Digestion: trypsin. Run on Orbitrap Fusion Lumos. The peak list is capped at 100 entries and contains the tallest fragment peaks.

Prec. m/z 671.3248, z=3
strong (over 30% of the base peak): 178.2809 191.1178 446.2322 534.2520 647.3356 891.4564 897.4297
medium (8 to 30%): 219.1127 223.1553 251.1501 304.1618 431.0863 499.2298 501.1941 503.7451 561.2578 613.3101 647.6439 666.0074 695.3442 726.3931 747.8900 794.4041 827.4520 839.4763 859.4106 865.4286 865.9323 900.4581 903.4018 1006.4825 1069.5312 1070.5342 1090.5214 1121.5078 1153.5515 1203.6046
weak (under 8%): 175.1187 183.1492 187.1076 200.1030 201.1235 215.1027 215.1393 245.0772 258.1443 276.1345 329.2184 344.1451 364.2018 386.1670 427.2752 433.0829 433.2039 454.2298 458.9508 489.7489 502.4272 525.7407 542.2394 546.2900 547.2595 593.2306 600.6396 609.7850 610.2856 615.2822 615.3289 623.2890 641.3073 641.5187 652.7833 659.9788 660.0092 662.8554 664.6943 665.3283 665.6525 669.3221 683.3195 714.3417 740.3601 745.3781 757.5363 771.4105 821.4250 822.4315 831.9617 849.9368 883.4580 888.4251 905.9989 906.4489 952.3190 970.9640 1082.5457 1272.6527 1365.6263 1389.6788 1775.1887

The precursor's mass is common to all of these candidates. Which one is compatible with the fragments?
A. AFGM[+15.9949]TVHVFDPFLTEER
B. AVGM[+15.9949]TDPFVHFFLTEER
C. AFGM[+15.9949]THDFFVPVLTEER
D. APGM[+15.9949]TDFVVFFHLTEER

A.

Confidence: secure, 99%
Peak labels: 175.1187 = y1 | 304.1618 = y2 | 433.2039 = y3 | 534.2520 = y4 | 647.3356 = y5 | 794.4041 = y6 | 891.4564 = y7 | 446.2322 = y7^2 | 1153.5515 = y9 | 1389.6788 = y11 | 695.3442 = y11^2 | 897.4297 = y15^2 | 970.9640 = y16^2 | 647.6439 = y16^3 | 219.1127 = b2 | 276.1345 = b3 | 623.2890 = b6 | 859.4106 = b8 | 1006.4825 = b9 | 503.7451 = b9^2 | 1121.5078 = b10 | 561.2578 = b10^2 | 609.7850 = b11^2 | 1365.6263 = b12 | 683.3195 = b12^2 | 865.4286 = y15-CH4SO^2 | 888.4251 = y15-H2O^2 | 191.1178 = a2 | 665.6525 = parent-NH3^3 | 201.1235 = internal TV | 215.1393 = internal LT | 499.2298 = internal HVFD | 610.2856 = b11^2 iso1 | 865.9323 = y15-CH4SO^2 iso1